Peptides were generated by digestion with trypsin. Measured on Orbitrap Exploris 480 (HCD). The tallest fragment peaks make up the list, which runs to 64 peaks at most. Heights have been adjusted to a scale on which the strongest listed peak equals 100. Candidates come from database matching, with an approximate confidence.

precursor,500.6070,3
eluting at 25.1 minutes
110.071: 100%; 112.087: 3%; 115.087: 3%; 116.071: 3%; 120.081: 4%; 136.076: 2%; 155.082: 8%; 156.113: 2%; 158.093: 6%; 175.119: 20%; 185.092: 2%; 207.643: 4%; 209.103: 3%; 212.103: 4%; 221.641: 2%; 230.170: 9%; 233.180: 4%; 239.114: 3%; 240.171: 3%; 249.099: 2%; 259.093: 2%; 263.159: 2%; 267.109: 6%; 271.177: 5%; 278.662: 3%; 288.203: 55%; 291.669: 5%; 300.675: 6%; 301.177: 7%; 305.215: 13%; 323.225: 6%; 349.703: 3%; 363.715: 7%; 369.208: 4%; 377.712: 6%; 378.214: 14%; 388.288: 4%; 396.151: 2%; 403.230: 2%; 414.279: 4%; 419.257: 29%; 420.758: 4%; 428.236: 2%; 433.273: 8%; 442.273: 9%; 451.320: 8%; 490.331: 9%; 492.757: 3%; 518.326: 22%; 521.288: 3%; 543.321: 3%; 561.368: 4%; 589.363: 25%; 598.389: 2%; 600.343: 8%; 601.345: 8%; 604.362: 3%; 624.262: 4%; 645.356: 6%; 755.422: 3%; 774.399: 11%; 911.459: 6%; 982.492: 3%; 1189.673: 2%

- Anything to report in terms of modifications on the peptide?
  Yes, the peptide carries a TMTpro tag on the N-terminus.

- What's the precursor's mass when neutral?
  By the relation M = (m/z − 1.00728) × 3, M is 1498.799 Da.

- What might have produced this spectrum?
    [TMTpro]-NVAHEEIDLR (confidence 99%)

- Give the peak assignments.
  110.071 is Imm-H; 112.087 is Imm-R-NH3; 158.093 is y1-NH3; 175.119 is y1; 209.103 is internal AH; 239.114 is internal HE-CO; 249.099 is internal HE-H2O; 259.093 is internal EE; 267.109 is internal HE; 271.177 is y2-NH3; 288.203 is y2; 305.215 is cleaved tag; 363.715 is b4++; 396.151 is internal HEE; 403.230 is y3; 419.257 is b1; 428.236 is b5++; 490.331 is a2; 492.757 is b6++; 518.326 is b2; 561.368 is a3; 589.363 is b3; 645.356 is y5; 774.399 is y6; 911.459 is y7; 982.492 is y8